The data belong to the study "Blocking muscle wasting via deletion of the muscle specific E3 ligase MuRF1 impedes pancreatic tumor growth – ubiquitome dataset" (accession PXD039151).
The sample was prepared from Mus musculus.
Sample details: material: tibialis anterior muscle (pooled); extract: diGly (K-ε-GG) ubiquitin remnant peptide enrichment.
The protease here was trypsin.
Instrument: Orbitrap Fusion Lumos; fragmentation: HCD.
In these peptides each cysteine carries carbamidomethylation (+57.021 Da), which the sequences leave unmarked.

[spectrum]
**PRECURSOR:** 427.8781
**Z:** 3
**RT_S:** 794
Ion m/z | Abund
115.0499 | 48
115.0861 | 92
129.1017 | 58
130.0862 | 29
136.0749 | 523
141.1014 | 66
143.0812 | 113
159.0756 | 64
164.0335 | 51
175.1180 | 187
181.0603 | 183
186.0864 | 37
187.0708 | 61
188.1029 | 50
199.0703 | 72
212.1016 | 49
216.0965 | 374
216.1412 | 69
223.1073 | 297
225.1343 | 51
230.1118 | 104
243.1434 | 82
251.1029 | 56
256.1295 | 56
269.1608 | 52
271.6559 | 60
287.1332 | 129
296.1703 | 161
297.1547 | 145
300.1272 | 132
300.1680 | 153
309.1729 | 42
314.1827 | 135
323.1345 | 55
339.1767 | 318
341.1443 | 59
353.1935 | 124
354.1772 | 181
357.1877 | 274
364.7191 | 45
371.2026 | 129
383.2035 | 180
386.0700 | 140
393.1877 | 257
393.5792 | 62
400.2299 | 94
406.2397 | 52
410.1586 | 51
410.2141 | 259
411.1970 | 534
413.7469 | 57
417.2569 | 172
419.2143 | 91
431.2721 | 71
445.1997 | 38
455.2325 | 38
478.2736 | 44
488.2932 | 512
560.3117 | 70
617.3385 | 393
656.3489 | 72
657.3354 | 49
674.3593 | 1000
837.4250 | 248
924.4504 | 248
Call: SQAASYGEAK[+114.0429]R (prob. 0.99)
Formula: C52H84N18O20 | Matched intensity: 59% | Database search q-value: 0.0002 | Observed mass: 1280.612 Da | Residues whose order the peaks leave open: S1-Q2
Peaks accounted for:
ion	m/z
y1 +R	175.1180
y2 +K[+114.0429]	417.2569
y3 +A	488.2932
y4 +E	617.3385
y4++	309.1729
y5 +G	674.3593
y6 +Y	837.4250
y6++	419.2143
y7 +S	924.4504
b2 +SQ	216.0965
b3 +A	287.1332
b5 +AS	445.1997
y2-NH3	400.2299
y4-H2O++	300.1680
y5-H2O	656.3489
y5-NH3	657.3354
y6-H2O++	410.2141
b2-NH3	199.0703
b4-NH3	341.1443
a2	188.1029
internal AA-CO	115.0861
internal AA	143.0812
internal AS	159.0756
internal GE	187.0708
internal AAS-H2O	212.1016
internal SY-CO	223.1073
internal AAS	230.1118
internal SY	251.1029
internal AK[+114.0429]	314.1827
imm Y	136.0749